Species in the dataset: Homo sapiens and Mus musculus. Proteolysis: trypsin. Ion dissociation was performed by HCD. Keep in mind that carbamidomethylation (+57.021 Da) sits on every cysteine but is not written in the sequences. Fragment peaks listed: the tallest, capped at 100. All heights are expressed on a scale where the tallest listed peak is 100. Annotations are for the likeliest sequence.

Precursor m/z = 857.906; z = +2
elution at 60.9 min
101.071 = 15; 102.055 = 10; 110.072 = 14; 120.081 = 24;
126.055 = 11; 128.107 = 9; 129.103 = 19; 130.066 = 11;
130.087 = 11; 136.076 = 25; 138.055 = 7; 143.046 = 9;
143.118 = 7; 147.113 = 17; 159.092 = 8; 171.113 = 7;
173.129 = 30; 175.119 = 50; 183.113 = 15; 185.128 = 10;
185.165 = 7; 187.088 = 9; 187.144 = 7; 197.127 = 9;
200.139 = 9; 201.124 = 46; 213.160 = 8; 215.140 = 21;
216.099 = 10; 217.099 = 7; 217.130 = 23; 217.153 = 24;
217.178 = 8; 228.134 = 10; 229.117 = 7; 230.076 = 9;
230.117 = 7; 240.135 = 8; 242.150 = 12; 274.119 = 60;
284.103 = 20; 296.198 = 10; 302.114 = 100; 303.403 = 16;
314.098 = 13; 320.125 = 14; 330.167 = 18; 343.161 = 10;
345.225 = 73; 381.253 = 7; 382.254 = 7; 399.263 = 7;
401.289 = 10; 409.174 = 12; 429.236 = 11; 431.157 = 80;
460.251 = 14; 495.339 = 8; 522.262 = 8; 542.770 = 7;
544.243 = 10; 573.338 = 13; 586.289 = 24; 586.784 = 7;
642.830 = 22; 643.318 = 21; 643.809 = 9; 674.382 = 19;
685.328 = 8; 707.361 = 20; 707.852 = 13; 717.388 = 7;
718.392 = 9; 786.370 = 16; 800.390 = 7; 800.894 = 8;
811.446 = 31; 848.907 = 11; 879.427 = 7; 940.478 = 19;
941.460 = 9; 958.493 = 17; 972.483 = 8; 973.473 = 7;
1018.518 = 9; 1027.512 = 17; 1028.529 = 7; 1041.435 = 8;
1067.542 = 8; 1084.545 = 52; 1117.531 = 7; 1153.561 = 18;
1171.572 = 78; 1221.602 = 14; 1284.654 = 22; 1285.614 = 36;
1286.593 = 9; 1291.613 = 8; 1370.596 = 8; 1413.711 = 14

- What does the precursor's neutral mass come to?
  Using (m/z − 1.00728) × 2, the mass is 1713.797 Da.

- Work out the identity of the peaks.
  175.119 is y1 +R | 345.225 is y3 +GI | 460.251 is y4 +D | 573.338 is y5 +I | 674.382 is y6 +T | 811.446 is y7 +H | 940.478 is y8 +E | 1027.512 is y9 +S | 1084.545 is y10 +G | 542.770 is y10++ | 1171.572 is y11 +S | 586.289 is y11++ | 1284.654 is y12 +L | 642.830 is y12++ | 1413.711 is y13 +E | 707.361 is y13++ | 800.390 is y14++ +W | 302.114 is b2 +DW | 431.157 is b3 +E | 544.243 is b4 +L | 1041.435 is b9 | 1370.596 is b12 +TID | 1153.561 is y11-H2O | 284.103 is b2-H2O | 274.119 is a2 | 848.907 is precursor-H2O++ | 143.118 is int(GI-CO) | 171.113 is int(GI) | 173.129 is int(LS-CO) | 183.113 is int(LS-H2O) | 187.144 is int(TI-CO) | 197.127 is int(TI-H2O) | 201.124 is int(LS) | 215.140 is int(TI) | 229.117 is int(ID) | 330.167 is int(ELS) | 102.055 is imm E | 110.072 is imm H | 159.092 is imm W | 800.894 is y14++ isotope

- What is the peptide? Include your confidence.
  DWELSGSEHTIDGIR
Probability: 99%

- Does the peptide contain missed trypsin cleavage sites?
  There are none.

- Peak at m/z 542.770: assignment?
  m/z: 542.770 | Ion: y10++ | Description: the last 10 residues (GSEHTIDGIR), charge 2+

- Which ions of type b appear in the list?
  b2, b3, b4, b9 and b12.